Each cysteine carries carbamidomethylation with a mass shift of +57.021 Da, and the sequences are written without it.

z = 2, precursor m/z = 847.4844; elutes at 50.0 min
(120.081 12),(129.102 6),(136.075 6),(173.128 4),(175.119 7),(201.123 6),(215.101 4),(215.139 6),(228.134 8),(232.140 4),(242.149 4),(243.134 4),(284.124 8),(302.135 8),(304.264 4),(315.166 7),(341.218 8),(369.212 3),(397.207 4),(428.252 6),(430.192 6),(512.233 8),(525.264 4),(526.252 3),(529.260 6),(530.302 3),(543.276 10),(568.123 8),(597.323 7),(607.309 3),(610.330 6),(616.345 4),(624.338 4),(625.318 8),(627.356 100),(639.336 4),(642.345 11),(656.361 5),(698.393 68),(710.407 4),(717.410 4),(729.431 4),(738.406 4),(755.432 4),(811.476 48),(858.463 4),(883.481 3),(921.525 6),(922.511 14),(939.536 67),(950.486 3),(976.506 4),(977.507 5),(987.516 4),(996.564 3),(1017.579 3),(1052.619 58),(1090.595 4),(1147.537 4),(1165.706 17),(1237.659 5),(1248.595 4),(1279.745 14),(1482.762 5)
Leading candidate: VDSLNLLQLAPGGALGR
Chance of being right: 99%
Alternatives: none in contention
Modifications: none | Chemical formula: C74H128N22O23 | Mass error: +1.2 ppm | Explained intensity: 77% | Bonds covered: 12 of 16 | Protein match: Ribosomal protein RPL4 (TGGT1_309120, A0A125YTR1) | Residues: 233-249 | Species: Toxoplasma gondii | Residues whose order the peaks leave open: V1-D2, G12-L15
Ions assigned:
173.128,internal-SL-CO
175.119,y1
201.123,internal-SL
215.101,b2
228.134,internal-LN
232.140,y2
242.149,internal-LQ
284.124,b3-H2O
302.135,b3
315.166,internal-SLN
341.218,internal-LNL
397.207,b4-H2O
428.252,internal-SLNL
430.192,internal-DSLN
512.233,b5-NH3
529.260,b5
530.302,y6
610.330,y7-NH3
624.338,b6-H2O
625.318,b6-NH3
627.356,y7
642.345,b6
698.393,y8
738.406,b7-NH3
755.432,b7
811.476,y9
883.481,b8
922.511,y10-NH3
939.536,y10
996.564,b9
1052.619,y11
1165.706,y12
1279.745,y13

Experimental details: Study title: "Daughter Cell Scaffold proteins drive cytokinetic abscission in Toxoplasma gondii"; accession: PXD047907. The origin of the sample is Toxoplasma gondii GT1. Tachyzoite lysates immunoprecipitated with anti-HA (Protein A beads); inputs urea/trypsin digested, IPs digested with iST kit (Trypsin/LysC); nanoLC C18 90 min gradient on Q Exactive HF, DDA top20 HCD. Experimental condition: material: tachyzoites. Protein cleavage by trypsin.